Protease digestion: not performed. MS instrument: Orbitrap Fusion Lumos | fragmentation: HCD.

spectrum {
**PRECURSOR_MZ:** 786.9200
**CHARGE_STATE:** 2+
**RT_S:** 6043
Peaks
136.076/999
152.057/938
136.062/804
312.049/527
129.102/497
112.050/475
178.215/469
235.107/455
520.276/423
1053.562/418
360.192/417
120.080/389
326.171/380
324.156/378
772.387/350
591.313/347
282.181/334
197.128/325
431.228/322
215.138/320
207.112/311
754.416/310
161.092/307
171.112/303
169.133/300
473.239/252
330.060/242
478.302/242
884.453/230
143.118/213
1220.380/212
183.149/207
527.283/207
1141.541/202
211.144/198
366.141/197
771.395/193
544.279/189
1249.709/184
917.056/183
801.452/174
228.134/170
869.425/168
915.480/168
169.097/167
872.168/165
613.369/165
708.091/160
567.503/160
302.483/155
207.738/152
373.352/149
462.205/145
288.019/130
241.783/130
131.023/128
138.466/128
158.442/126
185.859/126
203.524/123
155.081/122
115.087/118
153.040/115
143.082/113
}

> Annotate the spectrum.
{"120.080": "imm F", "136.076": "imm Y", "143.082": "y2-18", "143.118": "a2", "161.092": "y2", "171.112": "b2", "282.181": "internal PIA", "324.156": "y3", "326.171": "internal VEP", "360.192": "internal PVY", "431.228": "internal APVY", "473.239": "internal PIDF", "478.302": "internal PIAPV", "520.276": "y5", "591.313": "y6", "772.387": "b7", "801.452": "y8", "1053.562": "b10"}

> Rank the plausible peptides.
AVEPIDFPIAPVYAA
Confidence in the match: near certain, 99%

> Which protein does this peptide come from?
Acetyl-CoA acetyltransferase, mitochondrial (ACAT1, P24752), residues 319 to 333.

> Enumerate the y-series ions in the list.
y2, y3, y5, y6 and y8.

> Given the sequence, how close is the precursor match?
The calculated m/z is 786.9190, so the error is +1.2 ppm.

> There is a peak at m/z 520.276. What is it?
For m/z 520.276, the assignment is y5: the last 5 residues (PVYAA), charge 1+.